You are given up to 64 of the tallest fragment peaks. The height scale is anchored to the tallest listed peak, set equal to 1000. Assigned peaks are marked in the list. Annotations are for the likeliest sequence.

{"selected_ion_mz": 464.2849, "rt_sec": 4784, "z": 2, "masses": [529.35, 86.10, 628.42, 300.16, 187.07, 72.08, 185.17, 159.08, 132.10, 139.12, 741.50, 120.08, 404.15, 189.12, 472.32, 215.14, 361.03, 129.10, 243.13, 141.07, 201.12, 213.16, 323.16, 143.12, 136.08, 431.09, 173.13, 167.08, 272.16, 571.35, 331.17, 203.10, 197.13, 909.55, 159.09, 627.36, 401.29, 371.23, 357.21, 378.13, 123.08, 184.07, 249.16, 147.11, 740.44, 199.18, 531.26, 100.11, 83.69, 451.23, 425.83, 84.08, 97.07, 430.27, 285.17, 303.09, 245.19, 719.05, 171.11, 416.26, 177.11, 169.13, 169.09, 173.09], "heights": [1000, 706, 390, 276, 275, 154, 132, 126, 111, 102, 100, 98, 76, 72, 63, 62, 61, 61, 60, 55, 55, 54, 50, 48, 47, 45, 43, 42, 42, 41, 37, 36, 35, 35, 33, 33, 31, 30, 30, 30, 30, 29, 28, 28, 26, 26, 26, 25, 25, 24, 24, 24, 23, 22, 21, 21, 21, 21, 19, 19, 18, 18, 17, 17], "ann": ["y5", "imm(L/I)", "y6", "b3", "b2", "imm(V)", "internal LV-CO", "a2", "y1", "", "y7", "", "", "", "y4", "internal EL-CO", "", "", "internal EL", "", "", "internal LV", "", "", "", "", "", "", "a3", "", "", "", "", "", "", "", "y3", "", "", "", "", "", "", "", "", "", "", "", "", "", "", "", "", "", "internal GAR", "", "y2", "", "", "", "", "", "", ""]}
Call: GELVGARLI
Confidence in the match: firm, 99%
Formula: C41H74N12O12
Theoretical neutral mass: 926.5549 Da
Mass error: +0.4 ppm
Explained intensity: 68%
Backbone bonds with an ion: 7 of 8
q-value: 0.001
Organism: Homo sapiens
Precursor neutral mass: 926.555 Da

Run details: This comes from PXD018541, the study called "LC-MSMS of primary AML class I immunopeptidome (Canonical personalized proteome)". The material is from Homo sapiens. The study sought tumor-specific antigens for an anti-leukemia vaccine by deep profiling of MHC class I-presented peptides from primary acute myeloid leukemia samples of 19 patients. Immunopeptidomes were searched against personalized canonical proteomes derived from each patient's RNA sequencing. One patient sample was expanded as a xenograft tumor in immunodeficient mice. The sample: material: xenograft tumor from NSG mouse; clinical group: acute myeloid leukemia; extract: MHC class I peptides. Proteolytic digestion was not part of the sample preparation. Spectra were acquired on Q Exactive HF.